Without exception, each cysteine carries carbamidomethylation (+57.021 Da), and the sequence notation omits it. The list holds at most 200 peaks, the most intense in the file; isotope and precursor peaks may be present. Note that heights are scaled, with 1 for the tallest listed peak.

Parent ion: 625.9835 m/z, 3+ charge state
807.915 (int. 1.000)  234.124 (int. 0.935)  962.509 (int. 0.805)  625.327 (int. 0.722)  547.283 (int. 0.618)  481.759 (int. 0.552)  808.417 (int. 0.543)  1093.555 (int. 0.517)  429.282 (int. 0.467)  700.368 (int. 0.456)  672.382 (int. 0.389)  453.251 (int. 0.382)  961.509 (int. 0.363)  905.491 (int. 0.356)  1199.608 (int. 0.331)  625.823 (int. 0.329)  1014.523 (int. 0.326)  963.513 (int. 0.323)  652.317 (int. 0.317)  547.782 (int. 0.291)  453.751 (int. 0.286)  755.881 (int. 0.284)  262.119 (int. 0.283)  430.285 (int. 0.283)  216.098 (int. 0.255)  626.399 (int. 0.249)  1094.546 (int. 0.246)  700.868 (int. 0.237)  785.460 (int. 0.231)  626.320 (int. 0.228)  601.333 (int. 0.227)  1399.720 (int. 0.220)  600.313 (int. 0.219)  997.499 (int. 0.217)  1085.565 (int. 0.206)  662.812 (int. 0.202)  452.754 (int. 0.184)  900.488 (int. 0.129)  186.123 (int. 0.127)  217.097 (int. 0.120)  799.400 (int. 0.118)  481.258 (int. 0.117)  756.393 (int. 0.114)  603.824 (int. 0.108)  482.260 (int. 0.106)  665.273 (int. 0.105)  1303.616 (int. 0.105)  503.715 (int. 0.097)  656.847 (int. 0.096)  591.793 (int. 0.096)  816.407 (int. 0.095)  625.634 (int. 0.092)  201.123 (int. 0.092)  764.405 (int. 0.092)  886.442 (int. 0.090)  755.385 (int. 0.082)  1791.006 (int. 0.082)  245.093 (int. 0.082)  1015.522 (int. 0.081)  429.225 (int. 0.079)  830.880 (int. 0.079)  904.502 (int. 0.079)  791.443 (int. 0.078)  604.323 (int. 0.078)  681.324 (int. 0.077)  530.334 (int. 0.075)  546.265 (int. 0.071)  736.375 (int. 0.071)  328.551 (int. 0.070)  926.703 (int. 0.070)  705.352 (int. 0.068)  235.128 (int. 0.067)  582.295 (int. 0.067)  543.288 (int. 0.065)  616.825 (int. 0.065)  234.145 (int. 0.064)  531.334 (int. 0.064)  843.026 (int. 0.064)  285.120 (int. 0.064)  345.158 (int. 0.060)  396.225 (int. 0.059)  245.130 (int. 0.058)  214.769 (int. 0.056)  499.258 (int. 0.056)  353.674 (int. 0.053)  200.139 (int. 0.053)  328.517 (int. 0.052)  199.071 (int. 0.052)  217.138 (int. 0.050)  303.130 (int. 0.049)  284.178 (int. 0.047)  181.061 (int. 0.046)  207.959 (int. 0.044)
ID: NFSQSLNANDLANSRPK, 99%
PTMs: none | Elemental formula: C78H126N26O28 | Theoretical neutral mass: 1874.9235 Da | Precursor error: +2.8 ppm | Protein match: Melanoma-associated antigen D1 (MAGED1, Q9Y5V3) | Position in protein: 162-178 | Measured neutral mass: 1874.929 Da | Order not shown by the fragments: N1-F2, N13-K17
What each peak is:
201.123	internal SL
216.098	internal SQ
234.124	a2
235.128	a2 isotope
245.093	b2-NH3
262.119	b2
285.120	internal SQS-H2O
303.130	internal SQS
499.258	y9-NH3++
543.288	y10++
591.793	y11-NH3++
600.313	y11++
601.333	y5
656.847	y12++
672.382	y6
700.368	y13++
700.868	y13++ isotope
755.385	y14-H2O++
755.881	y14-NH3++
764.405	y14++
785.460	y7
799.400	y15-NH3++
807.915	y15++
808.417	y15++ isotope
900.488	y8
997.499	y9-NH3
1014.523	y9
1015.522	y9 isotope
1085.565	y10
1199.608	y11
1399.720	y13

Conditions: Species sampled: Homo sapiens. Experimental condition: run type: fraction series; material: cell lysate tryptic digest; method: 2D SCX-RP UHPLC-MS/MS, long gradients; fraction: SCX 50 mM salt step. The method of fragmentation was HCD.